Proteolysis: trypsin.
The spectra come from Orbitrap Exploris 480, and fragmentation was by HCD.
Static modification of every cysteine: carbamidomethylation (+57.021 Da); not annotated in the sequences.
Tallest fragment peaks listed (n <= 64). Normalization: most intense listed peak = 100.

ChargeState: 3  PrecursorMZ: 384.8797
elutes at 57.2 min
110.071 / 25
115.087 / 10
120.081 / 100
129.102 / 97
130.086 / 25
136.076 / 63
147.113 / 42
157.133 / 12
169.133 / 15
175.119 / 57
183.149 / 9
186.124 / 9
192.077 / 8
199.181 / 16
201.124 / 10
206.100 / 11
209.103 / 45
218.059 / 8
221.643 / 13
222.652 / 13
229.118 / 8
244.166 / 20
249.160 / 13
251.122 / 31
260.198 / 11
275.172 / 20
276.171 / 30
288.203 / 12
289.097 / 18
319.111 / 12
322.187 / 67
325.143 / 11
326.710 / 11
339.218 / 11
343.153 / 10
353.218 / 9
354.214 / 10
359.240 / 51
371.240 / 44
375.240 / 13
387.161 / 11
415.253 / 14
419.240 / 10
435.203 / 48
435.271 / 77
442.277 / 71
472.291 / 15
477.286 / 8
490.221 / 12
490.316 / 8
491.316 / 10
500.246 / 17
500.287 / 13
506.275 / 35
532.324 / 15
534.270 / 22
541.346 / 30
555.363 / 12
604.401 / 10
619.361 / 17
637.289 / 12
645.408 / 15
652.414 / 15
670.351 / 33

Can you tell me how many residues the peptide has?
It contains 10 residues.

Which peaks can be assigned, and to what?
y1 +K 147.113 | y3 +GA 275.172 | y4 +C 435.203 | y5 +V 534.270 | b2 +FK 276.171 | b3 +V 375.240 | b4 +P 472.291 | b5 +F 619.361 | y1-H2O 129.102 | y1-NH3 130.086 | y2-NH3 201.124 | int(CGA) 289.097 | Imm-F 120.081

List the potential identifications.
FKVPFVCGAK, probability 0.99
Probably mixed in: AHILPLM[+15.9949]ALR, 3+, precursor 384.23. Ions: y1 175.119 | b2 209.103 | y2 288.203 | b3 322.187 | y3 359.240 | b4 435.271 | y4 506.275 | b5 532.324 | b6 645.408